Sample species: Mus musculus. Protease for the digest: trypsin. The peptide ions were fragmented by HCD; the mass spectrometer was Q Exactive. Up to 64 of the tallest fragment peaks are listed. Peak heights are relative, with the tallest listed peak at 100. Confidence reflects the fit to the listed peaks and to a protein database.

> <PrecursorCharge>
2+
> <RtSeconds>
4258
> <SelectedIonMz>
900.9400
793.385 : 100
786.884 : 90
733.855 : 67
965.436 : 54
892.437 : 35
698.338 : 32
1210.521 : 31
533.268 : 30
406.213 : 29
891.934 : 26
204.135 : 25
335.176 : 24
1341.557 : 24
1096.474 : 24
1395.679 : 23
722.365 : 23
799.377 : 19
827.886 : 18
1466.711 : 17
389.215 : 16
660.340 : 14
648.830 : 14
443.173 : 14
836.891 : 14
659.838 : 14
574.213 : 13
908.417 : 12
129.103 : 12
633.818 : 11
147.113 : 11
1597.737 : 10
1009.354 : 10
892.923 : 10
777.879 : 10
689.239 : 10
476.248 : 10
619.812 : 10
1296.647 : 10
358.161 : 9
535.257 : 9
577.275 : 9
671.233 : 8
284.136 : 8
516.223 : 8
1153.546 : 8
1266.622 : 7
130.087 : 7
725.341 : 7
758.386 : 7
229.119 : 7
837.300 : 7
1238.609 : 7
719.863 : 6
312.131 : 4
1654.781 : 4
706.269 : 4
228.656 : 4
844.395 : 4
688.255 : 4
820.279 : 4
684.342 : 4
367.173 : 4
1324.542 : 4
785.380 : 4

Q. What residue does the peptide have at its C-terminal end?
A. Residue: lysine (K).

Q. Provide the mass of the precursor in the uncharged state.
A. 1799.865 Da, the result of (m/z minus 1.00728) times 2.

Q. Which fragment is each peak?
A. 147.113 is y1 +K | 204.135 is y2 +G | 335.176 is y3 +M | 406.213 is y4 +A | 535.257 is y5 +E | 1296.647 is y12 | 648.830 is y12++ | 722.365 is y13++ +F | 786.884 is y14++ +E | 844.395 is y15++ +D | 229.119 is b2 +ID | 358.161 is b3 +E | 758.386 is b6 +FPR | 1153.546 is b10 | 577.275 is b10++ | 1266.622 is b11 +L | 633.818 is b11++ | 1395.679 is b12 +E | 698.338 is b12++ | 1466.711 is b13 +A | 733.855 is b13++ | 1597.737 is b14 +M | 799.377 is b14++ | 1654.781 is b15 +G | 827.886 is b15++ | 129.103 is y1-H2O | 130.087 is y1-NH3 | 777.879 is y14-H2O++ | 725.341 is b13-NH3++ | 891.934 is precursor-H2O++ | 892.437 is precursor-NH3++

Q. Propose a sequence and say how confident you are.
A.
- IDEFPRHGSNLEAMGK (99%)
Likely also present: MGGGGTMNMGDPYGSGGQK, 2+, precursor 901.37. Ions: 389.215 is y4 | 476.248 is y5 | 533.268 is y6 | 706.269 is b8 | 793.385 is y8 | 908.417 is y9 | 965.436 is y10 | 1009.354 is b11 | 1096.474 is y11 | 1210.521 is y12 | 1341.557 is y13